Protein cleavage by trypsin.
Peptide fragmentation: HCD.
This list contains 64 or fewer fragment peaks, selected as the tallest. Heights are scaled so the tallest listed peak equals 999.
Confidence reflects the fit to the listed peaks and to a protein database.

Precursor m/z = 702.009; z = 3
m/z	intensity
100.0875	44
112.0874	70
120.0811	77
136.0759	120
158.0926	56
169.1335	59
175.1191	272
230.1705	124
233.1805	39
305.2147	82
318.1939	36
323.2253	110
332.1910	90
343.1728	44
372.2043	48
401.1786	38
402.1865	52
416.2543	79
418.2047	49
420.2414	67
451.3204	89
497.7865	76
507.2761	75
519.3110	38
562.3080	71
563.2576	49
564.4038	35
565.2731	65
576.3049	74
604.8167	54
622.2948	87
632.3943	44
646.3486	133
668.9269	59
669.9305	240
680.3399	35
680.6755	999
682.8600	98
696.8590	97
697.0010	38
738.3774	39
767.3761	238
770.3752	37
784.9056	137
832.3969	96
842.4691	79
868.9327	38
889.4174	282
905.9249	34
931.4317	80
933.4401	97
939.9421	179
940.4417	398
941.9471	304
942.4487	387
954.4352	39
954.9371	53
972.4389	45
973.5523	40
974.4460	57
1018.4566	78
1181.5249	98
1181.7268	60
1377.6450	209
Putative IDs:
- [+304.2071]-SDRPVYEGPSM[+15.9949]FGGER, probability 99%
PTMs: a TMTpro tag on the N-terminus and oxidation on M11
Elemental formula: C84[13C]7H139N23[15N]2O30S
Calculated mass: 2103.0016 Da
Intensity explained: 47%
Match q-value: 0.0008
Protein match: YLP motif-containing protein 1 (YLPM1, P49750)
Position in protein: 1770-1785
Precursor neutral mass: 2103.005 Da
Ions assigned: parent-CH4SO(3+) at 680.68 | y9-CH4SO at 889.42 | y1 at 175.12 | y13-CH4SO at 1377.65 | b3-NH3 at 646.35 | immonium Y at 136.08 | y11-CH4SO at 1181.52 | b10(2+) at 696.86 | y8-CH4SO at 832.40 | b3(2+) at 332.19 | whole tag at 305.21 | b5-NH3 at 842.47 | y10-CH4SO at 1018.46 | immonium F at 120.08 | b2 at 507.28 | b7(2+) at 576.30 | immonium R-NH3 at 112.09 | y5 at 565.27 | y1-NH3 at 158.09 | b8(2+) at 604.82 | y4 at 418.20 | b4-NH3(2+) at 372.20 | y3-H2O at 343.17 | y4-NH3 at 401.18 | b11(2+) at 770.38